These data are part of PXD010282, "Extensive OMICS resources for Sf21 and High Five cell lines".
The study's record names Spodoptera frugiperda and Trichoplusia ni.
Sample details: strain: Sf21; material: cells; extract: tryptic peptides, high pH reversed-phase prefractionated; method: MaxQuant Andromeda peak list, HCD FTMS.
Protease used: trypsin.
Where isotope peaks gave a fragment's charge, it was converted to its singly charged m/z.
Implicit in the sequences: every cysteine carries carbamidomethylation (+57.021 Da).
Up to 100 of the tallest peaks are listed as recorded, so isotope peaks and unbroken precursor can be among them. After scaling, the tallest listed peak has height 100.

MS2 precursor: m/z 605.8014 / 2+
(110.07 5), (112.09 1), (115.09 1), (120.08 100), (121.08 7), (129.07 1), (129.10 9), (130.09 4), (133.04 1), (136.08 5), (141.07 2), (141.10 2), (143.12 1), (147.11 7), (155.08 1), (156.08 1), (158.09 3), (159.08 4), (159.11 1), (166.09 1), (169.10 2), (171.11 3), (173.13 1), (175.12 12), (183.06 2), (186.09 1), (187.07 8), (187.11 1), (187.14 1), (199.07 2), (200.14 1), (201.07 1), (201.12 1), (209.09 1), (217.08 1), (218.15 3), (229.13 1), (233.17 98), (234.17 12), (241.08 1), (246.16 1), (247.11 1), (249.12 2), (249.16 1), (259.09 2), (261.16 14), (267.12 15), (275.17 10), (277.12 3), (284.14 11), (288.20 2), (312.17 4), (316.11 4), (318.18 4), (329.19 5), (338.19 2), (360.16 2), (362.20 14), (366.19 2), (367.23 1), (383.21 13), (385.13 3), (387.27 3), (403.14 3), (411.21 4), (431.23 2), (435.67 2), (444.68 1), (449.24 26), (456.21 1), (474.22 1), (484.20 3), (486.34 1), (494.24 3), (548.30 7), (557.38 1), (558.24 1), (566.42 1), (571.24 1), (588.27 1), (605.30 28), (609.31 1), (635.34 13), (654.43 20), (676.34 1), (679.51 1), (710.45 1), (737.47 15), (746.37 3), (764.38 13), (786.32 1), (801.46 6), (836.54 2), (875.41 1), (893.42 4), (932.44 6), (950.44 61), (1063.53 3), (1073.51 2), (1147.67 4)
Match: FIGEESVSSGAK - 99%
Mods: none
Calculated mass: 1209.5877 Da
Precursor error: +0.4 ppm
Intensity explained: 68%
Bonds covered: 11 of 11
Source protein: Inositol-1-monophosphatase (LOC118264037, A0A2H1WRD3)
Residues: 66-77
Species: Spodoptera frugiperda
Neutral mass: 1209.588 Da
Identified fragments:
| m/z | ion |
|---|---|
| 120.08 | immonium F |
| 121.08 | immonium F isotope |
| 129.07 | internal-GA |
| 129.10 | y1-H2O |
| 130.09 | y1-NH3 |
| 143.12 | internal-IG-CO |
| 147.11 | y1 |
| 159.08 | internal-GE-CO |
| 159.11 | internal-SV-CO |
| 169.10 | internal-SV-H2O |
| 171.11 | internal-IG |
| 187.07 | internal-GE |
| 187.11 | internal-SV |
| 199.07 | internal-ES-H2O |
| 200.14 | y2-H2O |
| 201.12 | y2-NH3 |
| 217.08 | internal-ES |
| 218.15 | y2 |
| 233.17 | a2 |
| 234.17 | a2 isotope |
| 241.08 | internal-EE-H2O |
| 259.09 | internal-EE |
| 261.16 | b2 |
| 275.17 | y3 |
| 316.11 | internal-GEE |
| 318.18 | b3 |
| 362.20 | y4 |
| 403.14 | internal-GEES |
| 431.23 | y5-H2O |
| 449.24 | y5 |
| 548.30 | y6 |
| 635.34 | y7 |
| 746.37 | y8-H2O |
| 764.38 | y8 |
| 875.41 | y9-H2O |
| 893.42 | y9 |
| 932.44 | y10-H2O |
| 950.44 | y10 |
| 1063.53 | y11 |